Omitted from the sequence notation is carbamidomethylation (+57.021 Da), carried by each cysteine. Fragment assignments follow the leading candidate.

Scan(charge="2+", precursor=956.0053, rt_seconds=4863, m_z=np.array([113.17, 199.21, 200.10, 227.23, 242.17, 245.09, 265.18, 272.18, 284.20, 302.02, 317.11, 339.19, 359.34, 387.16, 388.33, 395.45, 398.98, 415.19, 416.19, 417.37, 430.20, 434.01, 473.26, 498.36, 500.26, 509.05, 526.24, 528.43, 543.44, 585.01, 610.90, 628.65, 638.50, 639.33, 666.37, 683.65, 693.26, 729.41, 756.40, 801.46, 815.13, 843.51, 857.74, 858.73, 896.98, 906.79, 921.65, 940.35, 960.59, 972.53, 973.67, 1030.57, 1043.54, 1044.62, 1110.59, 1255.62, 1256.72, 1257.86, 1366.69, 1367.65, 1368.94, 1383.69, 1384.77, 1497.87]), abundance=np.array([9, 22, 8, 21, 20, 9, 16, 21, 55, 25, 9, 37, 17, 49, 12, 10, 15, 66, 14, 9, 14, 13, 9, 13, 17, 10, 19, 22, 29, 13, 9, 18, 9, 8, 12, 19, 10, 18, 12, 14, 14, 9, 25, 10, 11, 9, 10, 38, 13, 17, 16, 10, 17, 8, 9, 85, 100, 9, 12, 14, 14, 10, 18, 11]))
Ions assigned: 199.21 a2, 227.23 b2, 272.18 y2, 284.20 b3, 359.34 y3, 387.16 a4, 415.19 b4, 416.19 b4 iso1, 500.26 a5, 528.43 b5, 729.41 y7, 972.53 y10, 1043.54 y11, 1044.62 y11 iso1, 1255.62 y13, 1366.69 y14-NH3, 1383.69 y14
Putative IDs:
- IIGMIQPDADGAGSLLSPR (high)
Elemental formula: C82H139N23O27S
Precursor error: +1.5 ppm
Share of listed intensity explained: 39%
Source protein: LON peptidase substrate-binding domain-containing protein (BK022_18675, A0A1S1P367)
Position in protein: 55-73
Species: Methylorubrum extorquens
Stretches of unproven order: P7-D8, D10-A12, G13-L16, P18-R19

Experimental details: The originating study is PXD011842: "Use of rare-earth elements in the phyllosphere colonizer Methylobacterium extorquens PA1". The sample was taken from Methylorubrum extorquens PA1. Sample conditions: strain: PA1; material: bacterial cells. Cleaved with trypsin. Recorded with HCD fragmentation (instrument: Orbitrap Fusion). MS2 resolution: low (0.5 m/z tolerance).